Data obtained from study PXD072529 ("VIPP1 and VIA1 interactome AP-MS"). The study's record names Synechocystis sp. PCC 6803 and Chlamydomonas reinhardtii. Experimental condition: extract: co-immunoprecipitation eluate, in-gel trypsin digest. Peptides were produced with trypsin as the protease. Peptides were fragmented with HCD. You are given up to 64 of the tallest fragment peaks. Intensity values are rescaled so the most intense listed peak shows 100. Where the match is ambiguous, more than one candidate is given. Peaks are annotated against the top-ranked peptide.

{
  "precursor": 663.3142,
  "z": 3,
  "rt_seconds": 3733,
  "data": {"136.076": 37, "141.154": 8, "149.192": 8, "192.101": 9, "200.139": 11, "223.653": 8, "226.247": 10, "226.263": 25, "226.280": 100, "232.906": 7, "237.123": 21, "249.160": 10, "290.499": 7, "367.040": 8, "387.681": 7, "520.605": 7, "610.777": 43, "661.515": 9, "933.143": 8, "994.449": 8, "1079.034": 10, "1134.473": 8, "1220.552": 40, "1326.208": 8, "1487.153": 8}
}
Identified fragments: Y immonium at 136.08 | a2 at 237.12 | y11 2+ at 610.78 | y9 at 994.45 | y11 at 1220.55
Putative peptide: YTNIYIPEGEGEKDMTK
Est. probability: 60%
Could also be: n/a
Observed mass: 1986.921 Da